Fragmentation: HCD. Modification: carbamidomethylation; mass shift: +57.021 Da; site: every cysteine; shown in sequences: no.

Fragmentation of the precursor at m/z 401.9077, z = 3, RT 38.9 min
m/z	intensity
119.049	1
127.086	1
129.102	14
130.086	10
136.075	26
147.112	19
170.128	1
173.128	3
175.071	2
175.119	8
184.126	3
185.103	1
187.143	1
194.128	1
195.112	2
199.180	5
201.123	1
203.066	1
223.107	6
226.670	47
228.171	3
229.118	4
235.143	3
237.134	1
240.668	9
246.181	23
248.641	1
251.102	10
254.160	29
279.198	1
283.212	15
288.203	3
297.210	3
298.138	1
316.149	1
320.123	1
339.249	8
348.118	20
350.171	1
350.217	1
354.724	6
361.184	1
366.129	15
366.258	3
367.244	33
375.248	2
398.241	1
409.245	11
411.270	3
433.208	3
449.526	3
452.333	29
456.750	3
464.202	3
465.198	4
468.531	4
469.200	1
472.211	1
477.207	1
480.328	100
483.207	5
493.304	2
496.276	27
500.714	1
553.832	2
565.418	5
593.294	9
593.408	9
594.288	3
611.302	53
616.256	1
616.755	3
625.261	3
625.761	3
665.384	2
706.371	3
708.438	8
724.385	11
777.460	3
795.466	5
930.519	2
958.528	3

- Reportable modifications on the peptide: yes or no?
  Nope.

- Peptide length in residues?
  10 residues long.

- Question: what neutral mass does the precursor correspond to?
  Mass (neutral) 1202.701 Da, computed as (m/z − 1.00728) × 3.

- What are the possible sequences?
  PRLLLDSYVK 99%

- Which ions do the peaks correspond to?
  480.328 = b4+, 611.302 = y5+, 367.244 = b3+, 254.160 = b2+, 452.333 = a4+, 496.276 = y4+, 136.075 = Y immonium, 246.181 = y2+, 348.118 = int. DSY-H2O, 147.112 = y1+, 366.129 = int. DSY, 129.102 = y1-H2O+, 724.385 = y6+, 409.245 = y3+, 251.102 = int. SY, 130.086 = y1-NH3+, 593.408 = b5+, 240.668 = b4++, 593.294 = y5-H2O+, 175.119 = b3-H2O++, 339.249 = a3+, 708.438 = b6+, 223.107 = int. SY-CO, 354.724 = b6++, 795.466 = b7+, 565.418 = a5+, 229.118 = int. LD, 465.198 = int. DSYV, 184.126 = b3++, 228.171 = y2-H2O+, 706.371 = y6-H2O+, 777.460 = b7-H2O+, 958.528 = b8+, 297.210 = b5++, 288.203 = b5-H2O++, 175.071 = int. DS-CO, 553.832 = y9++, 350.217 = b3-NH3+, 350.171 = int. SYV, 398.241 = b7++, 201.123 = int. LD-CO, 316.149 = int. LDS, 237.134 = b2-NH3+, 203.066 = int. DS, 248.641 = y4++, 298.138 = int. LDS-H2O

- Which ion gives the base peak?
  m/z 480.328: b4+, the first 4 residues (PRLL), charge 1+.

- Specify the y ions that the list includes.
  y1, y2, y3, y4, y5, y6 and y9.

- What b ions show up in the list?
  b2, b3, b4, b5, b6, b7 and b8.